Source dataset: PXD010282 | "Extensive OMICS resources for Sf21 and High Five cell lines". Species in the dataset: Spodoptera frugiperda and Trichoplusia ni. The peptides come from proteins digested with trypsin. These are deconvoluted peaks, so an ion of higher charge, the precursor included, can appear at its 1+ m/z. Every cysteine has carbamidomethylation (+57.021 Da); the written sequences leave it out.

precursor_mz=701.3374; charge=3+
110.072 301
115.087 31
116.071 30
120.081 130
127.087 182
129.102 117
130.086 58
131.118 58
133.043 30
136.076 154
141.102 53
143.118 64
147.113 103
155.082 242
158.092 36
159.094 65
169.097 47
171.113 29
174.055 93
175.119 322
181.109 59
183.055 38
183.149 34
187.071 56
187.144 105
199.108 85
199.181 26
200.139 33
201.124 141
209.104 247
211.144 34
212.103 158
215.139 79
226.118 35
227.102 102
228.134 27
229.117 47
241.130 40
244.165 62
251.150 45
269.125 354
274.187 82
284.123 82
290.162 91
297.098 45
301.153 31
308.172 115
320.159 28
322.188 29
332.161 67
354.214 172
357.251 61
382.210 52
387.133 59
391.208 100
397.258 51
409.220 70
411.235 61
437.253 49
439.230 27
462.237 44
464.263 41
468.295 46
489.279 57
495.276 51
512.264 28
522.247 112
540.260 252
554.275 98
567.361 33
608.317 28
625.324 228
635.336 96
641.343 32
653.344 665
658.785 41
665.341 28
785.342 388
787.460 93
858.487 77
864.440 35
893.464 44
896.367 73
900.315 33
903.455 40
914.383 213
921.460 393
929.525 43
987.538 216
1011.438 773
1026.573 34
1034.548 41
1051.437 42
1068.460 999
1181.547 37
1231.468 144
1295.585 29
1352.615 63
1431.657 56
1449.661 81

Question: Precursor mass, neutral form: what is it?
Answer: Evaluating 3 × (m/z − 1.00728) gives 2100.990 Da.

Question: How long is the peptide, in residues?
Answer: Number of residues: 20.

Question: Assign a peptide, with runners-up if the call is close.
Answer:
1. HAVTMLPGGGIGPECMGYVR [0.99]

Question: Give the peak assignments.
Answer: {"175.119": "y_1", "274.187": "y_2", "437.253": "y_3", "785.342": "y_6", "914.383": "y_7", "1011.438": "y_8", "1068.460": "y_9", "1181.547": "y_10", "1295.585": "y_12", "1352.615": "y_13", "1449.661": "y_14", "209.104": "b_2", "308.172": "b_3", "409.220": "b_4", "540.260": "b_5", "653.344": "b_6", "864.440": "b_9", "921.460": "b_10", "1034.548": "b_11", "158.092": "y_1-NH3", "1051.437": "y_9-NH3", "1431.657": "y_14-H2O", "290.162": "b_3-H2O", "391.208": "b_4-H2O", "522.247": "b_5-H2O", "635.336": "b_6-H2O", "903.455": "b_10-H2O", "181.109": "a_2", "512.264": "a_5", "893.464": "a_10", "127.087": "internal PG-CO", "143.118": "internal AV-CO", "155.082": "internal PG", "171.113": "internal AV", "183.149": "internal LP-CO", "199.108": "internal PE-CO", "201.124": "internal VT", "211.144": "internal LP", "212.103": "internal PGG", "227.102": "internal PE", "228.134": "internal GGI", "269.125": "internal PGGG", "284.123": "internal GPE", "320.159": "internal GYV", "332.161": "internal VTM", "382.210": "internal PGGGI", "387.133": "internal PEC", "439.230": "internal PGGGIG", "110.072": "immonium H", "133.043": "immonium C(cam)", "136.076": "immonium Y"}

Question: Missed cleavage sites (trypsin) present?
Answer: Zero missed sites.